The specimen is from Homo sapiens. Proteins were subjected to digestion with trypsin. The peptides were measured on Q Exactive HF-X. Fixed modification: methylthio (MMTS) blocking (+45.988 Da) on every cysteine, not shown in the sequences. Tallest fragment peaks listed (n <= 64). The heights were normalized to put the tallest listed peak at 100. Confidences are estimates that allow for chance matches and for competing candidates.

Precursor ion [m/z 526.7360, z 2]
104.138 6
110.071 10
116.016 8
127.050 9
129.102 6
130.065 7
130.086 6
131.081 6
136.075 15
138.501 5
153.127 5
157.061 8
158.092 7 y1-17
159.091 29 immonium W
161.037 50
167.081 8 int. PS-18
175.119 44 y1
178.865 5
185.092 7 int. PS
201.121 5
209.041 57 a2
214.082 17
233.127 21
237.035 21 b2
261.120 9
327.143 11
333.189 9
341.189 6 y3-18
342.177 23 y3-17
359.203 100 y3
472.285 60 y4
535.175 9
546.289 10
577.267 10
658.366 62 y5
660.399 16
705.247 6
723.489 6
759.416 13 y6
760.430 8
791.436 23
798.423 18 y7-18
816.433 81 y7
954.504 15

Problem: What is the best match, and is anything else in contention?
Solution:
1. SCGTWLPSR	99%

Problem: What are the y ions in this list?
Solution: y1, y3, y4, y5, y6 and y7.

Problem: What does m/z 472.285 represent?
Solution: The ion at m/z 472.285 is y4, corresponding to the last 4 residues (LPSR), charge 1+.

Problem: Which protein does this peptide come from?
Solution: L-aminoadipate-semialdehyde dehydrogenase-phosphopantetheinyl transferase (AASDHPPT, Q9NRN7), residues 22 to 30.

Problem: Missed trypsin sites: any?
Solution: None.